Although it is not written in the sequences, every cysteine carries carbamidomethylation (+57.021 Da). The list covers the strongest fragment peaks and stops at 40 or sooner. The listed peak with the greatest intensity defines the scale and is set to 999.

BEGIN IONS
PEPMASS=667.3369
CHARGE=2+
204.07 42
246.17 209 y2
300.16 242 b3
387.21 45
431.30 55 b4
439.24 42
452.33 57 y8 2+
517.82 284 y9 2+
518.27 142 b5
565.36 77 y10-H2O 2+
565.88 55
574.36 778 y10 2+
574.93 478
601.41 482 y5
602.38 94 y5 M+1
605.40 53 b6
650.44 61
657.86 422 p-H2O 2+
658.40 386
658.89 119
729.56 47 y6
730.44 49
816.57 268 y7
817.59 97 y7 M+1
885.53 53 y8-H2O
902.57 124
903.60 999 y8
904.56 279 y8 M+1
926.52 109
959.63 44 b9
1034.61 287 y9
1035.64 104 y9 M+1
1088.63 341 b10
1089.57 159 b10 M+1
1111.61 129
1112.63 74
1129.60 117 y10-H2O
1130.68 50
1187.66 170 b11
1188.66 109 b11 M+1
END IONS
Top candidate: GELMSSKPQ[Deamidated]EVK
Estimated probability: 95%
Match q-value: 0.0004

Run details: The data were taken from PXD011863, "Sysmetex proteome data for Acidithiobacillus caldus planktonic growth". Sample: Acidithiobacillus caldus. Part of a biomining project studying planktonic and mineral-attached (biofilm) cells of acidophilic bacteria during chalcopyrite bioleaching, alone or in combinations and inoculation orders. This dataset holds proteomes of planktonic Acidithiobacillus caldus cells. Proteins were proteolysed with trypsin. Measurements were performed with LTQ Orbitrap Elite as the instrument. Low-resolution MS/MS; allow 0.5 m/z on fragment masses.